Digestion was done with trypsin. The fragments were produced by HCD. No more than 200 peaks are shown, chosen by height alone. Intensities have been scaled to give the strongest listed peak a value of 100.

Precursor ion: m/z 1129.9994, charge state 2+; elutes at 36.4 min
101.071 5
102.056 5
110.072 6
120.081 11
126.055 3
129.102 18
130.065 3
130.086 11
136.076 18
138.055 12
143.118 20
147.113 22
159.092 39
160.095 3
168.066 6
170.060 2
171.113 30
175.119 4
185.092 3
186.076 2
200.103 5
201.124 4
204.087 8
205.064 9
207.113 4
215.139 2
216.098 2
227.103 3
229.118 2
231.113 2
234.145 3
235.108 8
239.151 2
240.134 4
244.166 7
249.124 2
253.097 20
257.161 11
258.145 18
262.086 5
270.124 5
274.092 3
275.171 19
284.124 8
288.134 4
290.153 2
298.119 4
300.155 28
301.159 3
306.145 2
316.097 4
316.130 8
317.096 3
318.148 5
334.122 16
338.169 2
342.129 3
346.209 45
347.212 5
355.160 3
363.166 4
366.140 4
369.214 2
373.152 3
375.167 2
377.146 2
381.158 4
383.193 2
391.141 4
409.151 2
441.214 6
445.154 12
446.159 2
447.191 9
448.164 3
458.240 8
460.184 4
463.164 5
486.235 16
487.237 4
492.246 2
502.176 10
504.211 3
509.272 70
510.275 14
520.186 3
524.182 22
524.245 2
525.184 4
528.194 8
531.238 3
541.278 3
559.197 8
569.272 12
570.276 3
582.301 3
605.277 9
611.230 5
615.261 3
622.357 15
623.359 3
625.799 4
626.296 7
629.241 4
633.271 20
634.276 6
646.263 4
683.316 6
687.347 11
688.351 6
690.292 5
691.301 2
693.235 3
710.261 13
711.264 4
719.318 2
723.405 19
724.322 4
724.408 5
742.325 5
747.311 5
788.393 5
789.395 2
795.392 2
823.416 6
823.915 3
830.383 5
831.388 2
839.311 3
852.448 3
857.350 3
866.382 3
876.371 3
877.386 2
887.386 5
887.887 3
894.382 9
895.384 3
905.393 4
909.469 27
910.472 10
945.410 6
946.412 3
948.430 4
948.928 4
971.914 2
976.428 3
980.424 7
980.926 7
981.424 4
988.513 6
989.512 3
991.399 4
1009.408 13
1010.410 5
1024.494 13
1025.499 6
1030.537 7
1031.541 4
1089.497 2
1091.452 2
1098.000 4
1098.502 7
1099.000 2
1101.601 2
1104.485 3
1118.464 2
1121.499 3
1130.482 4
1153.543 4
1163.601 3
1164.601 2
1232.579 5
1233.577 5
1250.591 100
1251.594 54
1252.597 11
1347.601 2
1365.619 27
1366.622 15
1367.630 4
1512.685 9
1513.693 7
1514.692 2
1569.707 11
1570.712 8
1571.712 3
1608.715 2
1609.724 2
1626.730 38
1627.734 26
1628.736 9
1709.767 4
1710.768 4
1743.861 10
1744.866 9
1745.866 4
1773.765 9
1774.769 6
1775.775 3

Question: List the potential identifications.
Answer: {"GLEWM(ox)GGFDPEDGETIYAQK": "99%"}

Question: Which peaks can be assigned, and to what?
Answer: y1 (147.113) | y2 (275.171) | y3 (346.209) | y4 (509.272) | y5 (622.357) | y6 (723.405) | y7 (852.448) | y8 (909.469) | y9 (1024.494) | y10 (1153.543) | y11 (1250.591) | y11²⁺ (625.799) | y12 (1365.619) | y12²⁺ (683.316) | y13 (1512.685) | y14 (1569.707) | y15 (1626.730) | y16 (1773.765) | y16²⁺ (887.386) | y17²⁺ (980.424) | b2 (171.113) | b3 (300.155) | b4 (486.235) | b5 (633.271) | b6 (690.292) | b7 (747.311) | b8 (894.382) | b9 (1009.408) | y1-H2O (129.102) | y1-NH3 (130.086) | y2-H2O (257.161) | y2-NH3 (258.145) | y4-NH3 (492.246) | y11-H2O (1232.579) | y12-H2O (1347.601) | y15-H2O (1608.715) | y16-CH4SO (1709.767) | y17-CH4SO²⁺ (948.430) | y17-NH3²⁺ (971.914) | b5-CH4SO (569.272) | b5-H2O (615.261) | b6-CH4SO (626.296) | b8-CH4SO (830.383) | b8-H2O (876.371) | b9-CH4SO (945.410) | b9-H2O (991.399) | a2 (143.118) | a4 (458.240) | a5 (605.277) | a7 (719.318) | a8 (866.382) | parent-CH4SO²⁺ (1098.000) | int(AQ) (200.103) | int(M(ox)G) (205.064) | int(YA-CO) (207.113) | int(TI) (215.139) | int(PE) (227.103) | int(YA) (235.108) | int(M(ox)GG) (262.086) | int(EW-CO) (288.134) | int(EW-H2O) (298.119) | int(EW) (316.130) | int(WM(ox)) (334.122) | int(DPE) (342.129) | int(YAQ) (363.166) | int(GGFD) (377.146) | int(WM(ox)G) (391.141) | int(EWM(ox)-H2O) (445.154) | int(WM(ox)GG) (448.164) | int(EWM(ox)) (463.164) | int(EWM(ox)G) (520.186) | int(PEDGE) (528.194) | int(PEDGET) (629.241) | imm(Q) (101.071) | imm(E) (102.056) | imm(F) (120.081) | imm(Y) (136.076) | imm(W) (159.092) | imm(W)+i (160.095) | b3+i (301.159) | y3+i (347.212) | int(EWM(ox)-H2O)+i (446.159) | b4+i (487.237) | y4+i (510.275) | b5-CH4SO+i (570.276) | y5+i (623.359) | b5+i (634.276) | b6+i (691.301) | y6+i (724.408) | b8-CH4SO+i (831.388) | y16²⁺+i (887.887) | b8+i (895.384) | y8+i (910.472) | b9-CH4SO+i (946.412) | y17-CH4SO²⁺+i (948.928) | y17²⁺+i (980.926) | y17²⁺+2i (981.424) | b9+i (1010.410) | y9+i (1025.499) | parent-CH4SO²⁺+i (1098.502) | parent-CH4SO²⁺+2i (1099.000) | y11-H2O+i (1233.577) | y11+i (1251.594) | y11+2i (1252.597) | y12+i (1366.622) | y12+2i (1367.630) | y13+i (1513.693) | y13+2i (1514.692) | y14+i (1570.712) | y14+2i (1571.712) | y15-H2O+i (1609.724) | y15+i (1627.734) | y15+2i (1628.736) | y16-CH4SO+i (1710.768) | y16+i (1774.769) | y16+2i (1775.775)

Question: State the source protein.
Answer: Immunoglobulin heavy variable 1-24 (IGHV1-24, A0A0C4DH33), residues 63 to 82.

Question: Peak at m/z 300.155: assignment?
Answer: At m/z 300.155 the ion is b3, which denotes the first 3 residues (GLE), charge 1+.

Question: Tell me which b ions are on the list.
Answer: b2, b3, b4, b5, b6, b7, b8 and b9.